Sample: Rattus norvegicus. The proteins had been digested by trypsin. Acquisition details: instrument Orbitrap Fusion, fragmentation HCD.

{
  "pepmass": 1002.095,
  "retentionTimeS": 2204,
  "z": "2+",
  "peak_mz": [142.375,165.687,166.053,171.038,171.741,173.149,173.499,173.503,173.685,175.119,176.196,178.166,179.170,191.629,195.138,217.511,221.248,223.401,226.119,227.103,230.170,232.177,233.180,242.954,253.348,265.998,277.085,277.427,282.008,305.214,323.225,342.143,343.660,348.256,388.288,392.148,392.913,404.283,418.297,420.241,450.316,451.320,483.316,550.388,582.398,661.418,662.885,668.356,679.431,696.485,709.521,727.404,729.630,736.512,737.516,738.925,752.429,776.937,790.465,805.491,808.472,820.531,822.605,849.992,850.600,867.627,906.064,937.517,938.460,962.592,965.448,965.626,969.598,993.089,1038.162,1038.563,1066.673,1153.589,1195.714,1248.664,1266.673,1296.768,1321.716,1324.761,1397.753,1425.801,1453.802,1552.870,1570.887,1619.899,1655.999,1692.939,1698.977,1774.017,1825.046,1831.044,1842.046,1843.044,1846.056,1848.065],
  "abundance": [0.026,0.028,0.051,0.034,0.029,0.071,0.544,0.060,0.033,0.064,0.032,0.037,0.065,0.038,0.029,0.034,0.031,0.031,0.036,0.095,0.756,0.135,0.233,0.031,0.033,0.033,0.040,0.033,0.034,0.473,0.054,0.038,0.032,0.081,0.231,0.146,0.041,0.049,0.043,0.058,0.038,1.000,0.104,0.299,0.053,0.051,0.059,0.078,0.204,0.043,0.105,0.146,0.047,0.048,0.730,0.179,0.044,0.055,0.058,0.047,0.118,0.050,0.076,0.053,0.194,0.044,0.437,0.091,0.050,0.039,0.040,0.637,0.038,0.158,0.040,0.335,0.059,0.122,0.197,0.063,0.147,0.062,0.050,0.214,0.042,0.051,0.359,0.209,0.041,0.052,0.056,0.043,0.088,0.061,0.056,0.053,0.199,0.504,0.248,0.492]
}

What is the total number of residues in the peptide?
Residue count: 9.

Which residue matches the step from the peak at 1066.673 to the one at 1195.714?
Measured gap 129.041 versus residue mass 129.043: a match to glutamate (E).

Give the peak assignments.
mz,ion
451.320,y1
550.388,y2
679.431,y3
808.472,y4
937.517,y5
1038.563,y6
1153.589,y7
1266.673,y8
737.516,b1
850.600,b2
965.626,b3
1066.673,b4
1195.714,b5
1324.761,b6
662.885,b6 2+
1453.802,b7
727.404,b7 2+
1552.870,b8
776.937,b8 2+
661.418,y3-H2O
790.465,y4-H2O
1248.664,y8-H2O
709.521,a1
822.605,a2
1296.768,a6
1425.801,a7
993.089,precursor-H2O 2+
305.214,tag ion

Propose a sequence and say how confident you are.
  [TMTpro]-K[TMTpro]IDTEEEVK[TMTpro], secure